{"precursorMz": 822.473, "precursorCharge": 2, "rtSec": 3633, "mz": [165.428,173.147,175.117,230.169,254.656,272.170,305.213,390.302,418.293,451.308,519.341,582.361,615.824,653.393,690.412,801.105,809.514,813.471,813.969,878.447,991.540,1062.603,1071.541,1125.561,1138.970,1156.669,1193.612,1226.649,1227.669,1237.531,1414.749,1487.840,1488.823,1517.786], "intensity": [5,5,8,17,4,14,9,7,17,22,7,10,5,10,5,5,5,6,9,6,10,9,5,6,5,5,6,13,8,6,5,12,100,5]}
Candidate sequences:
- [+304.2071]-ITGNMGLAMK[+304.2071] (99%)
Formula: C59[13C]14H128N14[15N]4O19S2; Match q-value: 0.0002; Protein match: Sterol carrier protein 2 (SCP2, P22307); Residues whose order the peaks leave open: G3-N4, M5-L7
Explained peaks: y1+ 451.308 | y2+ 582.361 | y3+ 653.393 | y9+ 1226.649 | b1+ 418.293 | b2+ 519.341 | b4+ 690.412 | b7+ 991.540 | b8+ 1062.603 | b9+ 1193.612 | a1+ 390.302 | p-H2O++ 813.471 | p-NH3++ 813.969 | intact tag 305.213

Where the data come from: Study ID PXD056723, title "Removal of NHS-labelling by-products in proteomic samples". Organisms in this study: Homo sapiens and Bos taurus. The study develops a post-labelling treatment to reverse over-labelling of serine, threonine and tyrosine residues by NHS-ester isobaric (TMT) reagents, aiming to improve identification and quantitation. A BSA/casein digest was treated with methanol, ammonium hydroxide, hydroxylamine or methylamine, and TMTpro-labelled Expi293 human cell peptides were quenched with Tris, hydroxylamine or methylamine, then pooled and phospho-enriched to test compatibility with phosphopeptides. Sample details: strain: Expi293; material: cell line tryptic peptides; treatment: Tris quench. enzyme=trypsin. Fragment spectra were generated by HCD and measured on Orbitrap Ascend.